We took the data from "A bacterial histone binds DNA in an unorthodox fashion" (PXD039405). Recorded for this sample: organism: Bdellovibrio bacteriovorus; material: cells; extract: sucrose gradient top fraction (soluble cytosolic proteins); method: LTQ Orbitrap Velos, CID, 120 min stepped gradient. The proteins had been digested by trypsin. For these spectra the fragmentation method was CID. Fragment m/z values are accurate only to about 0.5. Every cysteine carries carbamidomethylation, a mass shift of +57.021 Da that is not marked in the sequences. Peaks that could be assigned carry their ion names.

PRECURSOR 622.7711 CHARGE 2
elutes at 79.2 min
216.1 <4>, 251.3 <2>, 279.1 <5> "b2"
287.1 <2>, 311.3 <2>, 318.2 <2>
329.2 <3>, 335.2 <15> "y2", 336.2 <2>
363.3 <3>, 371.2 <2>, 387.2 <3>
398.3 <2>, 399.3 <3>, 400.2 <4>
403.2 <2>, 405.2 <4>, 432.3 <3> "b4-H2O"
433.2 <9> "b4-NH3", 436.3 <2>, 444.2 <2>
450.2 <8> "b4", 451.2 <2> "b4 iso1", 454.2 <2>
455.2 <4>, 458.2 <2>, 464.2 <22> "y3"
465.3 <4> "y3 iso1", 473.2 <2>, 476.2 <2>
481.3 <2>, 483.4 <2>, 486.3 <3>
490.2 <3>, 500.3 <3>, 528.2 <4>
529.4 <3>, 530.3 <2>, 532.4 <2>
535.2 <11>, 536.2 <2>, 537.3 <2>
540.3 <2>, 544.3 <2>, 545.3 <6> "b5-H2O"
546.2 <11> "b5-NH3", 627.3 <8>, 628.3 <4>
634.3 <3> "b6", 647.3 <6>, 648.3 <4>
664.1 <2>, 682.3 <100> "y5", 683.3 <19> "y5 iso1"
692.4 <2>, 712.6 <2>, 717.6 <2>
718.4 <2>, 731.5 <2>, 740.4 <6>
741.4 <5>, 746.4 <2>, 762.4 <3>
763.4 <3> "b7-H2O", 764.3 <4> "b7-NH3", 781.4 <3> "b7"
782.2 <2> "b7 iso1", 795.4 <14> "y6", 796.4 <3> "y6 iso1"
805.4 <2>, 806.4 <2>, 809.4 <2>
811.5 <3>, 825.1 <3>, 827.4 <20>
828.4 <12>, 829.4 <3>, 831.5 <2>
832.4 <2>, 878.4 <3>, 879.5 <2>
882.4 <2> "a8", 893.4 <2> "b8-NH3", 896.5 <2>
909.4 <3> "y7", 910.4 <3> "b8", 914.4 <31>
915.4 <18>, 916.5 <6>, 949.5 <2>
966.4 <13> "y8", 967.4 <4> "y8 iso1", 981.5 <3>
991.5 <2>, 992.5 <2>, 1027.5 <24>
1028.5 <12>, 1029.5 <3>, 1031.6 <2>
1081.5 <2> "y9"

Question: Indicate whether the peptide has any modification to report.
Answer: No, none to report.

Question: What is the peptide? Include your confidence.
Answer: YDGNIAFECR 0.99

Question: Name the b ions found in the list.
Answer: b2, b4, b6, b7 and b8.

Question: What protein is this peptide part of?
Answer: Ig-like domain-containing protein (Bd0479, Q6MQI7, Bdellovibrio bacteriovorus), residues 323 to 332.